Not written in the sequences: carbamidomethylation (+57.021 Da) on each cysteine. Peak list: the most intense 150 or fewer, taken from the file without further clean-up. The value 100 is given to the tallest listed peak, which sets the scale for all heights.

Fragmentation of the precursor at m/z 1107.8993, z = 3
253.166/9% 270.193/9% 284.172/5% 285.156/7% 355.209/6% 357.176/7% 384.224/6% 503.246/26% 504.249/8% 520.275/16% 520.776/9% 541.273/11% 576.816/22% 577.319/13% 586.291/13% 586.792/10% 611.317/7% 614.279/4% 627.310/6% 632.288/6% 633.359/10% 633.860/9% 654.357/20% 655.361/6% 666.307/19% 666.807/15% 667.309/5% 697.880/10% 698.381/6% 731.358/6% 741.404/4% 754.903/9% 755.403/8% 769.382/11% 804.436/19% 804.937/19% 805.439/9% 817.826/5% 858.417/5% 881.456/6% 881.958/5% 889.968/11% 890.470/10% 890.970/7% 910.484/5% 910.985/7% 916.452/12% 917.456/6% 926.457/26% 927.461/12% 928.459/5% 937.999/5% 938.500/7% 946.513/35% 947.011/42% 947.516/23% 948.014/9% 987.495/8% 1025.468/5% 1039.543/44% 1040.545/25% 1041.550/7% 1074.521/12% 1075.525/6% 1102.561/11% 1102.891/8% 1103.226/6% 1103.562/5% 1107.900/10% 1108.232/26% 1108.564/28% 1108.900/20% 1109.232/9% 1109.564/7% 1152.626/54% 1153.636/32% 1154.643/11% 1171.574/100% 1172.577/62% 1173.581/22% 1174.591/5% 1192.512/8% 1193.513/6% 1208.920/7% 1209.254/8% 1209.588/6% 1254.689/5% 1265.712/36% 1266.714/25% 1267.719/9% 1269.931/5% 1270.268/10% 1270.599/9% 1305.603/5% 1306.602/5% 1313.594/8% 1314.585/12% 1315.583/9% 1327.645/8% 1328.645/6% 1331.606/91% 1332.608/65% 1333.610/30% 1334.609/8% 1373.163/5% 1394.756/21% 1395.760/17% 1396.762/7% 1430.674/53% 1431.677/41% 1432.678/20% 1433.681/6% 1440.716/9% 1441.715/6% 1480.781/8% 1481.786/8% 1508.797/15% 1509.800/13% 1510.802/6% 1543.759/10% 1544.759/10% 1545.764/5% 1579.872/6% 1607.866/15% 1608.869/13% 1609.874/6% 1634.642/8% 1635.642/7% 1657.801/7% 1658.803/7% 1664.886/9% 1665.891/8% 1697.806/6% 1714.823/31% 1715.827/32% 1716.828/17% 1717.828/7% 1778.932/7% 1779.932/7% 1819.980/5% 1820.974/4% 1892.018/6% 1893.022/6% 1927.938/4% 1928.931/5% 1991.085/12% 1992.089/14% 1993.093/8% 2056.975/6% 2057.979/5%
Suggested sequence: LRPEDESVLLIENVGNLVCPSAFDLGEAHK, high, 99%
Mods: only the fixed ones | Theoretical neutral mass: 3320.6711 Da | Error: +1.5 ppm | Observed mass: 3320.676 Da
Interpreted peaks: b2-NH3 at 253.166, b2 at 270.193, y2 at 284.172, int(GNL) at 285.156, y3 at 355.209, int(IEN) at 357.176, int(VGNL) at 384.224, b9 2+ at 520.275, b9 2+ isotope at 520.776, y5 at 541.273, b10 2+ at 576.816, b10 2+ isotope at 577.319, y11 2+ at 586.291, y11 2+ isotope at 586.792, b5 at 611.317, b11 2+ at 633.359, b11 2+ isotope at 633.860, y6 at 654.357, y6 isotope at 655.361, y12 2+ at 666.307, y12 2+ isotope at 666.807, y12 2+ 2nd isotope at 667.309, b12 2+ at 697.880, b12 2+ isotope at 698.381, b13 2+ at 754.903, b13 2+ isotope at 755.403, y7 at 769.382, b14 2+ at 804.436, b14 2+ isotope at 804.937, b14 2+ 2nd isotope at 805.439, b16-NH3 2+ at 881.456, b16-NH3 2+ isotope at 881.958, b16 2+ at 889.968, b16 2+ isotope at 890.470, b16 2+ 2nd isotope at 890.970, y8 at 916.452, y8 isotope at 917.456, b8 at 926.457, b8 isotope at 927.461, b8 2nd isotope at 928.459, b17-NH3 2+ at 937.999, b17-NH3 2+ isotope at 938.500, b17 2+ at 946.513, b17 2+ isotope at 947.011, b17 2+ 2nd isotope at 947.516, b17 2+ 3rd isotope at 948.014, y9 at 987.495, b9 at 1039.543, b9 isotope at 1040.545, b9 2nd isotope at 1041.550, y10 at 1074.521, y10 isotope at 1075.525, parent 3+ at 1107.900, parent 3+ isotope at 1108.232, parent 3+ 2nd isotope at 1108.564, parent 3+ 3rd isotope at 1108.900, b10 at 1152.626, b10 isotope at 1153.636, b10 2nd isotope at 1154.643, y11 at 1171.574, y11 isotope at 1172.577, y11 2nd isotope at 1173.581, y11 3rd isotope at 1174.591, b11 at 1265.712, b11 isotope at 1266.714, b11 2nd isotope at 1267.719, y12-H2O at 1313.594, y12-NH3 at 1314.585, y12-NH3 isotope at 1315.583, y12 at 1331.606, y12 isotope at 1332.608, y12 2nd isotope at 1333.610, y12 3rd isotope at 1334.609, b12 at 1394.756, b12 isotope at 1395.760, b12 2nd isotope at 1396.762, y13 at 1430.674, y13 isotope at 1431.677, y13 2nd isotope at 1432.678, y13 3rd isotope at 1433.681, b13 at 1508.797, b13 isotope at 1509.800, b13 2nd isotope at 1510.802, y14 at 1543.759, y14 isotope at 1544.759, y14 2nd isotope at 1545.764, a14 at 1579.872, b14 at 1607.866, b14 isotope at 1608.869, b14 2nd isotope at 1609.874, y15 at 1657.801, y15 isotope at 1658.803, b15 at 1664.886, b15 isotope at 1665.891, y16-NH3 at 1697.806, y16 at 1714.823, y16 isotope at 1715.827, y16 2nd isotope at 1716.828, y16 3rd isotope at 1717.828, b16 at 1778.932, b16 isotope at 1779.932, b17 at 1892.018, b17 isotope at 1893.022, y18 at 1927.938, y18 isotope at 1928.931, b18 at 1991.085, b18 isotope at 1992.089, b18 2nd isotope at 1993.093, y19 at 2056.975, y19 isotope at 2057.979

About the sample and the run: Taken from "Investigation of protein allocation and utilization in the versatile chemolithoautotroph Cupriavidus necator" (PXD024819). Sampled organism(s): Cupriavidus necator H16. Digested with trypsin. The mass spectrometer used was Q Exactive HF, with HCD as the fragmentation method.